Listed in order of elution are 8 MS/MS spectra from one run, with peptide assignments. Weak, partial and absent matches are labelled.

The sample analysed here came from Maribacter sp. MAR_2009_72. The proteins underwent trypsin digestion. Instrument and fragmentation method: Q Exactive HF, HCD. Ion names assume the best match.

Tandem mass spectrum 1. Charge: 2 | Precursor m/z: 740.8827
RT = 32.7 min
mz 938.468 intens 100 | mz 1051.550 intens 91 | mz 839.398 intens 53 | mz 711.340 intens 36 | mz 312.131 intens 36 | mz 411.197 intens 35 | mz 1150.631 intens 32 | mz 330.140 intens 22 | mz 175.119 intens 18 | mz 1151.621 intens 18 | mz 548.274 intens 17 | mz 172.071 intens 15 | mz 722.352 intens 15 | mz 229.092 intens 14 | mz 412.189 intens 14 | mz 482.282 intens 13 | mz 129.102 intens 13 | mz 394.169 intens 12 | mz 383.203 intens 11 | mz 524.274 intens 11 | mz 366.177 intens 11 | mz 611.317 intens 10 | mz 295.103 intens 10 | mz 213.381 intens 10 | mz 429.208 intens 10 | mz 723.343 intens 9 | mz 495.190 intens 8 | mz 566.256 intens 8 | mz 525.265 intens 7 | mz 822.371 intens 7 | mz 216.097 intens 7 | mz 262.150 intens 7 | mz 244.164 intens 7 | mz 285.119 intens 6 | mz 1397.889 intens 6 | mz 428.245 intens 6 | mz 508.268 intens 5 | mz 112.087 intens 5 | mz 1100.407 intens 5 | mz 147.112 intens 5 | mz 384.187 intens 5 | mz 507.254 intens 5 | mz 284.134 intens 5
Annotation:
y1 175.119
y2 262.150
y5 548.274
y6 711.340
y7 839.398
y8 938.468
y9 1051.550
b2 172.071
b3 229.092
b4 330.140
b5 429.208
y7-NH3 822.371
b4-H2O 312.131
b5-H2O 411.197
b6-NH3 525.265
int NT 216.097
imm. R-NH3 112.087
Leading candidate: NGGTVIVQYNTASR as its M+1 isotope (0.99)
Intensity explained: 65%
Residues whose order the peaks leave open: N1-G2, N10-A12

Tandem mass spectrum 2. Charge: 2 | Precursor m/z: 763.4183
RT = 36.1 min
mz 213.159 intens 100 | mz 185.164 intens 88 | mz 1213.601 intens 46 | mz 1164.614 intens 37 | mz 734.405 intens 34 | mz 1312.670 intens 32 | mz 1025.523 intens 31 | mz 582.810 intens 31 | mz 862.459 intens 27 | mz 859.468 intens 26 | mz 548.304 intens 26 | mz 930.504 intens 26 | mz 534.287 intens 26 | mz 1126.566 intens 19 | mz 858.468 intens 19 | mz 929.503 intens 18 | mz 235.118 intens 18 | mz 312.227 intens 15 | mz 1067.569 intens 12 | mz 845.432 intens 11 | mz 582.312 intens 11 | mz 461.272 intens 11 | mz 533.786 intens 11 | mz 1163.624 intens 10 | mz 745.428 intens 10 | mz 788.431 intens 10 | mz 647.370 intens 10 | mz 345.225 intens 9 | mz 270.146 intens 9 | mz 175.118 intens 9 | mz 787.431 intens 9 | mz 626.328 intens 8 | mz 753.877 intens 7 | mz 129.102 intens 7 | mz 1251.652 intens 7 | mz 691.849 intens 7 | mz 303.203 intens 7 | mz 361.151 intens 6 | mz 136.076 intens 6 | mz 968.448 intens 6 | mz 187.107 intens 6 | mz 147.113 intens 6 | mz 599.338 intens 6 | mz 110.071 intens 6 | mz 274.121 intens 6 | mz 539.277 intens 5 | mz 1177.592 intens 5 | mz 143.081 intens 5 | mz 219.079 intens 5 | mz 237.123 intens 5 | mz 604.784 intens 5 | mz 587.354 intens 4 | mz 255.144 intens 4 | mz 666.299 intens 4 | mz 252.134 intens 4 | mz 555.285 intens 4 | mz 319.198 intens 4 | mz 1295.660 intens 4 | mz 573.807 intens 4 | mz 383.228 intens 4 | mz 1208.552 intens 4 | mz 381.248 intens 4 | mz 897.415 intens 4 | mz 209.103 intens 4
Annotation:
y1 147.113
y3 303.203
y5 461.272
y6 548.304
y7 647.370
y8 734.405
y9 862.459
y10 1025.523
y11 1126.566
y12 1213.601
y13 1312.670
b2 213.159
b3 312.227
y1-H2O 129.102
y9-NH3 845.432
b4-H2O 381.248
a2 185.164
int VS 187.107
imm. Y 136.076
Leading candidate: VIVSTYQSVSGTGVK as its M+1 isotope (0.99)
Intensity explained: 53%
Residues whose order the peaks leave open: V1-I2, G11-T12, G13-V14

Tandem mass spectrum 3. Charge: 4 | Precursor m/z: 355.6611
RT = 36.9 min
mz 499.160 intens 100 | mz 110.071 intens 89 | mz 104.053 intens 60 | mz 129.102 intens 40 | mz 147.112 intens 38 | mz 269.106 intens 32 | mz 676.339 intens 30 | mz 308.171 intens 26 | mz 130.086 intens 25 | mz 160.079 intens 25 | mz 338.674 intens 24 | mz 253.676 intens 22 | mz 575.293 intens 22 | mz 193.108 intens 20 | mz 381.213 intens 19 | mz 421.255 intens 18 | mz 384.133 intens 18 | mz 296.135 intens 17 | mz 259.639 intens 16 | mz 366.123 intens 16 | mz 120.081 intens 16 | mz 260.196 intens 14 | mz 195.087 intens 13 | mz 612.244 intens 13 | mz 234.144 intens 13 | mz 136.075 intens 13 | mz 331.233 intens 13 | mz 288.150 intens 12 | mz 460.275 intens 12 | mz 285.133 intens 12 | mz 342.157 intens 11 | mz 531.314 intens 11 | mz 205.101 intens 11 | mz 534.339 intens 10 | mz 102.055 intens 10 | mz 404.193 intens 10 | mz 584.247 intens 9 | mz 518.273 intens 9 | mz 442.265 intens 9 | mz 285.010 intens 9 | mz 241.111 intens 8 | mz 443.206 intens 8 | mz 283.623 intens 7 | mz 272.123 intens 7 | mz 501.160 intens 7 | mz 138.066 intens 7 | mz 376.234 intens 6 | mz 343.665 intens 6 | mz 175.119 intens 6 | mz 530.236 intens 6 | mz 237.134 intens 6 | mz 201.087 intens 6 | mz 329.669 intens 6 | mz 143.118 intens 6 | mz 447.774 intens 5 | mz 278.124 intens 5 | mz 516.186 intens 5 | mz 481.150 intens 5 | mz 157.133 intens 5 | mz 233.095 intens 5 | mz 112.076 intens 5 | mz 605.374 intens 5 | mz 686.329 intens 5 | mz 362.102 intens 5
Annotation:
y1 147.112
y2 234.144
y3 381.213
y4 518.273
y4^2 259.639
y5 575.293
y5^2 288.150
y6 676.339
y6^2 338.674
y7^2 404.193
b2 269.106
b3 384.133
b4 499.160
b5 612.244
y1-H2O 129.102
y1-NH3 130.086
y6-H2O^2 329.669
b3-H2O 366.123
b4-H2O 481.150
a2 241.111
a5 584.247
int GH 195.087
int MT-CO 205.101
int MT 233.095
int TGH-H2O 278.124
int HF 285.133
int TGH 296.135
int GHF 342.157
int MDD 362.102
int TGHF 443.206
imm. M 104.053
imm. H 110.071
imm. F 120.081
Leading candidate: HMDDIMTGHFSK as its M+1 isotope (0.99)
Intensity explained: 70%
Residues whose order the peaks leave open: H1-M2

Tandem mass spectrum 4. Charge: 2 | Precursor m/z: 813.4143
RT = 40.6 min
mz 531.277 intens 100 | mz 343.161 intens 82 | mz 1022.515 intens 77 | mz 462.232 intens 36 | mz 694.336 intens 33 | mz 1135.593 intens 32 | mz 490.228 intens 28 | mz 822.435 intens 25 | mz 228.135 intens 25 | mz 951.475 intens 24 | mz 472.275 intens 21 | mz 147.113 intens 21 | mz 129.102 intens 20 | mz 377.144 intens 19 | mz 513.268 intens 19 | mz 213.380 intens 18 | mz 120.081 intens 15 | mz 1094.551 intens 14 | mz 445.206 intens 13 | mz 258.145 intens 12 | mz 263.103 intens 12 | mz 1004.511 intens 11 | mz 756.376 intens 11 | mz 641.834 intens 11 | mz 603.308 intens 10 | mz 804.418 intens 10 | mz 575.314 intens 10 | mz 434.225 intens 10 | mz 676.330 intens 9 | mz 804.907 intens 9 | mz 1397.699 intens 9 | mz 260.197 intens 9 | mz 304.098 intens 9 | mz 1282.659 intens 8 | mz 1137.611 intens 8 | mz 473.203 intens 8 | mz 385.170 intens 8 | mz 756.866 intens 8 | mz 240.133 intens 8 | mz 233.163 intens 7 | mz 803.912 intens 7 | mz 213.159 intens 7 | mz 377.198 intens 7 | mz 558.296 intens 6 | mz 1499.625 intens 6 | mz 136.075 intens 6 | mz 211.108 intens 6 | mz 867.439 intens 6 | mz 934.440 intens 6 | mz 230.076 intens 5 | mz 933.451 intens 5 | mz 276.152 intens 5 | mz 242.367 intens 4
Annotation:
y1 147.113
y2 276.152
y3 377.198
y4 434.225
y5 531.277
y6 694.336
y7 822.435
y8 951.475
y9 1022.515
y10 1135.593
y11 1282.659
y11^2 641.834
y12 1397.699
y13^2 756.376
b2 228.135
b3 343.161
b4 490.228
b5 603.308
b9 1094.551
y1-H2O 129.102
y2-H2O 258.145
y5-H2O 513.268
y6-H2O 676.330
y7-H2O 804.418
y8-H2O 933.451
y8-NH3 934.440
y9-H2O 1004.511
b2-NH3 211.108
b4-NH3 473.203
a4 462.232
a5 575.314
parent-H2O^2 803.912
int ND 230.076
int DF 263.103
int NDF 377.144
int PGTE 385.170
imm. F 120.081
imm. Y 136.075
Leading candidate: LNDFIAEKYPGTEK as its M+1 isotope (0.99)
Intensity explained: 84%
Residues whose order the peaks leave open: none

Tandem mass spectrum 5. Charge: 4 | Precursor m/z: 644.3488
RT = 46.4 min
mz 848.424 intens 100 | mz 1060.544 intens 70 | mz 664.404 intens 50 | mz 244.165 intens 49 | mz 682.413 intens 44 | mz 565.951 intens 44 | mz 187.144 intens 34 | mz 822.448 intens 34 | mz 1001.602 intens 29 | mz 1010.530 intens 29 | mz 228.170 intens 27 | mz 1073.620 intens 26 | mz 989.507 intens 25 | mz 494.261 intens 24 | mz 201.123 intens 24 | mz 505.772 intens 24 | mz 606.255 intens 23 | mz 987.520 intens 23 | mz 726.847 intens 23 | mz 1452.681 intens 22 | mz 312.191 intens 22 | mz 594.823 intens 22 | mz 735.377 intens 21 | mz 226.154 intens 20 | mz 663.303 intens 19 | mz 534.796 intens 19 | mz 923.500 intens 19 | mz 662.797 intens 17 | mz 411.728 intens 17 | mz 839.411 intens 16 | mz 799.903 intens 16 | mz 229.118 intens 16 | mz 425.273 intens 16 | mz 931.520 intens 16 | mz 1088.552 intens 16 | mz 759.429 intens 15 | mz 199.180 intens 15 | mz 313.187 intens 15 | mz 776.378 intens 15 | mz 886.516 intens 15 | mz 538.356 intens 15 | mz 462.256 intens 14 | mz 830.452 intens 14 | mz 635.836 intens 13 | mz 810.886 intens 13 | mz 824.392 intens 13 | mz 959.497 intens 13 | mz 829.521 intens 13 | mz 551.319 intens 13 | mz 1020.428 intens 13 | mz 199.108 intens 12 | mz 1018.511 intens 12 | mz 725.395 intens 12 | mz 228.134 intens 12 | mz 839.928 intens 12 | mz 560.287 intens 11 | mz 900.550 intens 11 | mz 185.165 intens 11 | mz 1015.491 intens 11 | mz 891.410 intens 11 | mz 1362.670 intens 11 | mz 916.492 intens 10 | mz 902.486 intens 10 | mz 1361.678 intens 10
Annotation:
y2 244.165
y12^2 735.377
y13^2 799.903
y14^2 848.424
y14^3 565.951
y18^2 1018.511
b2 199.108
b3 312.191
b4 425.273
b5 538.356
b7 682.413
y2-H2O 226.154
y8-NH3 987.520
y8-NH3^2 494.261
b7-H2O 664.404
Leading candidate: TPLIISGPVPEGDRHEFNELKPK as its M+1 isotope (0.90)
Intensity explained: 34%
Residues whose order the peaks leave open: T1-P2, S6-G7, P8-V9, G12-K21, P22-K23

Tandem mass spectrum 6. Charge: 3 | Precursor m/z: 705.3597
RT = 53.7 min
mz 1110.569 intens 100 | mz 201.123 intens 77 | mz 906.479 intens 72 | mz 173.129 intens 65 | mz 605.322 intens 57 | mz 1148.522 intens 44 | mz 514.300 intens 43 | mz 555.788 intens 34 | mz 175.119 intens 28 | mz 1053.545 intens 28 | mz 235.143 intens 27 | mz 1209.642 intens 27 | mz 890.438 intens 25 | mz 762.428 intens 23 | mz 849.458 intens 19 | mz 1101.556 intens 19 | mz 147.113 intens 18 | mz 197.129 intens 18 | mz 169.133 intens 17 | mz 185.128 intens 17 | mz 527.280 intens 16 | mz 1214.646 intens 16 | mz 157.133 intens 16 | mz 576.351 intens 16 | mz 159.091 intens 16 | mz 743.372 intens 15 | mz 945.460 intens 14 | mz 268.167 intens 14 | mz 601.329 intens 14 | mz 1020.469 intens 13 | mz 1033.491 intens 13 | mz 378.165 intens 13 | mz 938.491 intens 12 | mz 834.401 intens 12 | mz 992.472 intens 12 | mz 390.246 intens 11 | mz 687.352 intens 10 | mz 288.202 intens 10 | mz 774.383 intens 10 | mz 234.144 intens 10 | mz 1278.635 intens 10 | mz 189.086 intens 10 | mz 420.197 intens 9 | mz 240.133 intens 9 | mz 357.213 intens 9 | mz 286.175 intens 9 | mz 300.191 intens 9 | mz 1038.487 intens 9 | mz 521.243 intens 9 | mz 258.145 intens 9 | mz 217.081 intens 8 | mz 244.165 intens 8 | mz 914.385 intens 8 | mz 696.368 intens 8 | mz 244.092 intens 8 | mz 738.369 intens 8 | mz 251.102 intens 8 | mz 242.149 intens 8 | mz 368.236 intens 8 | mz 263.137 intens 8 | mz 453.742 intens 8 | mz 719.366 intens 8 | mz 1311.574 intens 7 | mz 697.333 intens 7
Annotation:
y1 175.119
y6 697.333
y8 945.460
y11 1278.635
b2 185.128
a2 157.133
a3 286.175
Leading candidate: IAETEKYPHVTFFFNGGR as its M+1 isotope (0.45)

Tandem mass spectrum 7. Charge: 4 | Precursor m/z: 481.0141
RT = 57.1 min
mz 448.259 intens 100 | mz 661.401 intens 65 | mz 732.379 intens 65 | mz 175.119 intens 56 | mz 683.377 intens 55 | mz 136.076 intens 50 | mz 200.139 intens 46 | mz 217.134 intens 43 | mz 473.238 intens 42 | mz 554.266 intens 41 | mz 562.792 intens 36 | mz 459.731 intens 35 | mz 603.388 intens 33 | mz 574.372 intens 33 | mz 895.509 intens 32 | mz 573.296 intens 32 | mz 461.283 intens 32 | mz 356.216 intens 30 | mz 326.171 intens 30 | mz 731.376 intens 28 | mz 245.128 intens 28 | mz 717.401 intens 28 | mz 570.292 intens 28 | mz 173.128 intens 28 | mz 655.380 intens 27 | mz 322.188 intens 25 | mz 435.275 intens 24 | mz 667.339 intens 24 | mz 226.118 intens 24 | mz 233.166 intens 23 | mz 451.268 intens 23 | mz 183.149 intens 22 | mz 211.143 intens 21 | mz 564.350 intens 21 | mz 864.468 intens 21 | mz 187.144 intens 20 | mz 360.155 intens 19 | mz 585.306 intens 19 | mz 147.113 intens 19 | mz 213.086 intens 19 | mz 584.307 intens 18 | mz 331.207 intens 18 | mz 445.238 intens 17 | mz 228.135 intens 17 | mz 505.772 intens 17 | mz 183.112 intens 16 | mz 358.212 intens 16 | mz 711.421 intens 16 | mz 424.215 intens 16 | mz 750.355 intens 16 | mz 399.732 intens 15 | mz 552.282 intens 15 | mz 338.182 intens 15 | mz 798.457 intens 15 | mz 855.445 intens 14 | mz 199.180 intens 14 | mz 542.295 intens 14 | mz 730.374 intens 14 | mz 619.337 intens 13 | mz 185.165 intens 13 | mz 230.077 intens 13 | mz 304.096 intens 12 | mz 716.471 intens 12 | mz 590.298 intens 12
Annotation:
y1 175.119
y4 461.283
y5 574.372
y6 711.421
y6^2 356.216
y7 798.457
y7^2 399.732
y8 895.509
y8^2 448.259
y9^2 505.772
y10^2 562.792
y11^2 619.337
b2 245.128
b3 360.155
b4 473.238
b5 570.292
b6 683.377
b5-H2O 552.282
a2 217.134
a5 542.295
a6 655.380
int PDL 326.171
int SHI 338.182
Leading candidate: FPDLPLINDPSHITGKR as its M+1 isotope (0.99)
Intensity explained: 42%
Residues whose order the peaks leave open: F1-P2, T14-K16

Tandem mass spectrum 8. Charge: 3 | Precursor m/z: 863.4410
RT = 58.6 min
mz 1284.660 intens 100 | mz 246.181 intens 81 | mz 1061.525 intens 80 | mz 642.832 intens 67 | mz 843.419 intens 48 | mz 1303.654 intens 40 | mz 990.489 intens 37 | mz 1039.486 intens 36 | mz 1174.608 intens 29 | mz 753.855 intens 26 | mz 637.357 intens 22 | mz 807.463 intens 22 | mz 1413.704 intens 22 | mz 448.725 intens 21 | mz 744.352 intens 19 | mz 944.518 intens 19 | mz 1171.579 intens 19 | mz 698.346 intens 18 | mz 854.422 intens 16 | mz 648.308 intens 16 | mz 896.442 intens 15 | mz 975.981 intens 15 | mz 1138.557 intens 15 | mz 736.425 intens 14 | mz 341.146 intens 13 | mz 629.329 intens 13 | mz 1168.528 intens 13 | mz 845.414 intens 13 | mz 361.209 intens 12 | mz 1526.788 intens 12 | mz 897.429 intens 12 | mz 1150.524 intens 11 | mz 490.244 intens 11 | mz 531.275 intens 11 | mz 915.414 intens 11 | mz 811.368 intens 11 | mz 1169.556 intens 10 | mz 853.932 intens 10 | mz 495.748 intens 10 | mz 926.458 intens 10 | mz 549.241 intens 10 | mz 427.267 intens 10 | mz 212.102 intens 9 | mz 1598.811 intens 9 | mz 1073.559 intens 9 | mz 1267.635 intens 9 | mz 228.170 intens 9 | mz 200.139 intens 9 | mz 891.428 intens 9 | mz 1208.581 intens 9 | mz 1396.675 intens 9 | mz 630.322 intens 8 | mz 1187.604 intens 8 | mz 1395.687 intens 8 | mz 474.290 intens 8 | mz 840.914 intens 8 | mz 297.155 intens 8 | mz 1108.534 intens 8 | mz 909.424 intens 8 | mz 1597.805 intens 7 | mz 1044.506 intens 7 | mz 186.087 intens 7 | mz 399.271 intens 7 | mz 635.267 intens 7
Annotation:
y2 246.181
y3 361.209
y4 474.290
y5 637.357
y6 736.425
y7 807.463
y8 944.518
y9 1073.559
y10 1187.604
y11 1284.660
y11^2 642.832
y12 1413.704
y13 1526.788
b2 200.139
b4 427.267
b6 629.329
b7 744.352
b8 843.419
b9 990.489
b9^2 495.748
b10 1061.525
b11 1174.608
b12 1303.654
b17^2 926.458
b18^2 975.981
b21^2 1171.579
y2-H2O 228.170
y11-NH3 1267.635
y12-H2O 1395.687
y12-NH3 1396.675
y12-H2O^2 698.346
b3-NH3 297.155
b10-NH3 1044.506
a4 399.271
int AN 186.087
int PN 212.102
int EPN 341.146
int PNEHA 549.241
int PNEHAV 648.308
Leading candidate: KANLSDDVFAIEPNEHAVYLDVK as its M+1 isotope (0.99)
Intensity explained: 73%
Residues whose order the peaks leave open: K1-A2, N3-L4, S5-D6, V22-K23